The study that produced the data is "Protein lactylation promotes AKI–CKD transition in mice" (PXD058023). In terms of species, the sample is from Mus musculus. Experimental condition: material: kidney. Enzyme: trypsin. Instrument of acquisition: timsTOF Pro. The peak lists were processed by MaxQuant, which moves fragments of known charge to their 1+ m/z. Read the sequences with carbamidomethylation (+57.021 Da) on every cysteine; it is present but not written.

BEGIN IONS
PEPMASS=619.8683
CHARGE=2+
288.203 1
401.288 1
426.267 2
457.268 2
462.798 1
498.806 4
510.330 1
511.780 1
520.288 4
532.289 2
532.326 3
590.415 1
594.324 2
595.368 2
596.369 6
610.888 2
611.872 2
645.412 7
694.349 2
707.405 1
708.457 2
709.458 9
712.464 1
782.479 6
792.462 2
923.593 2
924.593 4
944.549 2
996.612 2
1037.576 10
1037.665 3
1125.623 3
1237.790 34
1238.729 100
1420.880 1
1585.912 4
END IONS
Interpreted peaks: y2+ (288.203) | y3+ (401.288) | b3+ (457.268) | y7++ (498.806) | y4+ (532.326) | b4+ (594.324) | y5+ (645.412) | b5+ (707.405) | y6+ (782.479) | y7+ (996.612) | y8+ (1125.623) | precursor+ (1238.729)
Best match: LEK(+86.04)HLMLLR (low, 40%)
Measured neutral mass: 1237.722 Da